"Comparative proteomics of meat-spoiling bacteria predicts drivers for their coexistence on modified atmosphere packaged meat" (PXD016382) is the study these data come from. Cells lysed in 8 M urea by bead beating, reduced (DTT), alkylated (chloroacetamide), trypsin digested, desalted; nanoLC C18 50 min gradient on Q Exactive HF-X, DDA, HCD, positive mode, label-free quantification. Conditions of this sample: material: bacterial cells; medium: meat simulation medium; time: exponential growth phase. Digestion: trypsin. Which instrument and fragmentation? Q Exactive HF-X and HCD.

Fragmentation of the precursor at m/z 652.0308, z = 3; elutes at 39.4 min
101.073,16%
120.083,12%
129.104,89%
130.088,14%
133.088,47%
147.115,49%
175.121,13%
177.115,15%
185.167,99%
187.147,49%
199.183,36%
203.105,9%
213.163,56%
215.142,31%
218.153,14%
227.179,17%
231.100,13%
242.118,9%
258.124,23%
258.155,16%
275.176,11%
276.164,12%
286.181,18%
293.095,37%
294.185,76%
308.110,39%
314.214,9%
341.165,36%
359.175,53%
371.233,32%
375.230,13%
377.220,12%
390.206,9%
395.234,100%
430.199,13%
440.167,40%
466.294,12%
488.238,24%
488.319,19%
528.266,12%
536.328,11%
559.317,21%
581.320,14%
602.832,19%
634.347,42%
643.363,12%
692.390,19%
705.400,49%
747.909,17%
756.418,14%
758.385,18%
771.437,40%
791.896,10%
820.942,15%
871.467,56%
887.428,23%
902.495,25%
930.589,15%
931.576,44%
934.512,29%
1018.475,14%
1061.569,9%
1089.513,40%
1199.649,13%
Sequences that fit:
1. VLTEQALNEGKPAN[Deamidated]IVEK - fairly confident, 85%
2. other - doubtful, 15%
Modified residues: deamidation on N14; Monoisotopic mass: 1953.0419 Da; Mass error: +14.7 ppm; Bond coverage: 9 of 17; Order not fixed by the main ion series: V1-L2, A6-L7, N8-K11, P12-N14, V16-E17
Annotation: 101.073 immonium Q, 129.104 y1-H2O, 130.088 y1-NH3, 147.115 y1, 185.167 a2, 213.163 b2, 314.214 b3, 375.230 y3, 377.220 y7-H2O²⁺, 430.199 int. TEQA, 488.319 y4, 692.390 y13²⁺, 747.909 y14-NH3²⁺, 756.418 y14²⁺, 771.437 y7, 820.942 y15²⁺, 871.467 y16²⁺, 1199.649 y11